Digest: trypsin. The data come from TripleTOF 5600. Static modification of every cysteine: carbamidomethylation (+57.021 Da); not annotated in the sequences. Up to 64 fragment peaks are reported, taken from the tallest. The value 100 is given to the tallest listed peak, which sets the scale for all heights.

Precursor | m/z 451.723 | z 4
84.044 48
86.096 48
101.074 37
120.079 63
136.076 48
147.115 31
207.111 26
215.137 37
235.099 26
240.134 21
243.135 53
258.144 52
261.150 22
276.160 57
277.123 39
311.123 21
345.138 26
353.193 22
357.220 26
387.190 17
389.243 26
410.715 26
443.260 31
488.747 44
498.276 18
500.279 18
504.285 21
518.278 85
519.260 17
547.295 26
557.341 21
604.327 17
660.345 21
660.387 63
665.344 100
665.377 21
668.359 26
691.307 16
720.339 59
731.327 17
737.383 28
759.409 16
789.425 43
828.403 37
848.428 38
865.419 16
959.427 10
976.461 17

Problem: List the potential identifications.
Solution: FKVESEQQYFEIEK
How sure: 99%

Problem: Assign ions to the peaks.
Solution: 84.044 -> Imm-E-H2O, 86.096 -> Imm-L/I, 120.079 -> Imm-F, 136.076 -> Imm-Y, 147.115 -> y1, 243.135 -> int EI, 258.144 -> y2-H2O, 276.160 -> y2, 389.243 -> y3, 488.747 -> b8^2+, 500.279 -> y4-H2O, 504.285 -> b4, 518.278 -> y4, 665.344 -> y5, 828.403 -> y6, 848.428 -> b7, 976.461 -> b8

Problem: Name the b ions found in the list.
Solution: b4, b7 and b8.

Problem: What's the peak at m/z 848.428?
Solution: The peak at m/z 848.428 is assigned to b7, which represents the first 7 residues (FKVESEQ), charge 1+.